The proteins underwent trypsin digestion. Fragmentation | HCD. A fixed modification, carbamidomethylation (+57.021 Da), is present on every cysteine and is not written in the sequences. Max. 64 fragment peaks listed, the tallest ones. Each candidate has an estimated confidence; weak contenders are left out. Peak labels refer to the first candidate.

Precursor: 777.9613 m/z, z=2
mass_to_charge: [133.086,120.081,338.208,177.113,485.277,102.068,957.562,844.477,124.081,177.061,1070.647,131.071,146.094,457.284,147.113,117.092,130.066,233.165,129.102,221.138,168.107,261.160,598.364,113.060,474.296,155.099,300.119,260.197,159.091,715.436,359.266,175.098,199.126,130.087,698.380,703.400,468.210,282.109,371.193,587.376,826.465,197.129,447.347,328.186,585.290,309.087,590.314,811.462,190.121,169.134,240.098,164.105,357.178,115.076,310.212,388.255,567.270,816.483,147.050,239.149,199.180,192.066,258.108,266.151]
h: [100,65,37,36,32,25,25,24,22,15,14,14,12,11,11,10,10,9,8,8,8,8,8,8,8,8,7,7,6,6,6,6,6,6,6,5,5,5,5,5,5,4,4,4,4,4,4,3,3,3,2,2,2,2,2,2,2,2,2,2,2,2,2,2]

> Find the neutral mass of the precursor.
It comes to 1553.908 Da, via (m/z − 1.00728) × 2.

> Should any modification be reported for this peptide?
Yes. On the peptide: cyclisation to pyroglutamate on the N-terminus.

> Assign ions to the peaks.
y1 +K 147.113; y2 +L 260.197; y3 +V 359.266; y4 +D 474.296; y5 +I 587.376; y6 +Q 715.436; y7 +E 844.477; y8 +I 957.562; y9 +L 1070.647; b3 +[-17.0265]-QIL 338.208; b4 +F 485.277; b5 +L 598.364; y1-H2O 129.102; y1-NH3 130.087; y7-H2O 826.465; a2 197.129; a3 310.212; a4 457.284; int(IDV) 328.186; int(QID) 357.178; int(IEQ) 371.193; immonium F 120.081

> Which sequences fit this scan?
[-17.0265]-QILFLIEQIDVLK
ID confidence: 99%

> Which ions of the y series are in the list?
y1, y2, y3, y4, y5, y6, y7, y8 and y9.

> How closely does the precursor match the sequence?
Referenced to the computed m/z of 777.9607, the error is +0.7 ppm.

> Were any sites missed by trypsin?
Missed cleavages: none.